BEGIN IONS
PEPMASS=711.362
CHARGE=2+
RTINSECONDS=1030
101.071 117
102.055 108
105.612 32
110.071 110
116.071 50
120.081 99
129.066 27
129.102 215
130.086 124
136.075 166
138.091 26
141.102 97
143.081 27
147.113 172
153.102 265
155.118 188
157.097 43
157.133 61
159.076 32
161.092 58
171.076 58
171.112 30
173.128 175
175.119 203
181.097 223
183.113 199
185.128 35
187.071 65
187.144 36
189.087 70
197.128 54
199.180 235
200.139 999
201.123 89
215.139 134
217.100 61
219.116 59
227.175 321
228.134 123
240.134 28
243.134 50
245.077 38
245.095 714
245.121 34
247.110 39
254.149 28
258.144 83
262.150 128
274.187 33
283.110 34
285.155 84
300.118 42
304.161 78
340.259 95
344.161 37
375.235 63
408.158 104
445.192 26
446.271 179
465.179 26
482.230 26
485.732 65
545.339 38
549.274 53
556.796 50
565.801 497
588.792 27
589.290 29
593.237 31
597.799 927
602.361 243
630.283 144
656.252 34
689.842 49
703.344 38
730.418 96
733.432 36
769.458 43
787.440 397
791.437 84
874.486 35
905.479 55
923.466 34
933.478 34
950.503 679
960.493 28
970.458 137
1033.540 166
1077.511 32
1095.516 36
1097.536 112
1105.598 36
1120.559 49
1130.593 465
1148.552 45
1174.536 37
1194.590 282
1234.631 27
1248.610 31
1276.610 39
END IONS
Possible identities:
- NIPM[Oxidation]YGQGVALSR, probability 99%
Intensity explained: 51% | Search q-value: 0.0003 | Protein match: Transcription termination/antitermination protein NusA (nusA, B5Y929) | Species: Coprothermobacter proteolyticus | Measured neutral mass: 1420.709 Da | Order not fixed by the main ion series: N1-I2
Assigned peaks: imm(Q) (101.071), imm(Y) (136.075), y1 (175.119), a2 (200.139), b2 (228.134), y2-NH3 (245.121), y2 (262.150), internal QGV (285.155), y3 (375.235), internal PM[Oxidation]Y (408.158), y4 (446.271), internal PM[Oxidation]YG (465.179), y5 (545.339), y10(2+) (549.274), y11-CH4SO(2+) (565.801), y11-H2O(2+) (588.792), y11-NH3(2+) (589.290), internal PM[Oxidation]YGQ (593.237), y11(2+) (597.799), y6 (602.361), y7 (730.418), y8 (787.440), y9-NH3 (933.478), y9 (950.503), y10-CH4SO (1033.540), y10 (1097.536), y11-CH4SO (1130.593), y11 (1194.590)

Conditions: Sample conditions: organism: SEM1b microbial consortium (Ruminiclostridium thermocellum, Coprothermobacter proteolyticus, Methanothermobacter thermautotrophicus and others); material: cells from culture; medium: spruce cellulose medium; time: 18 h. The proteins were cleaved with trypsin. Precursors were fragmented using HCD; instrument: Q Exactive.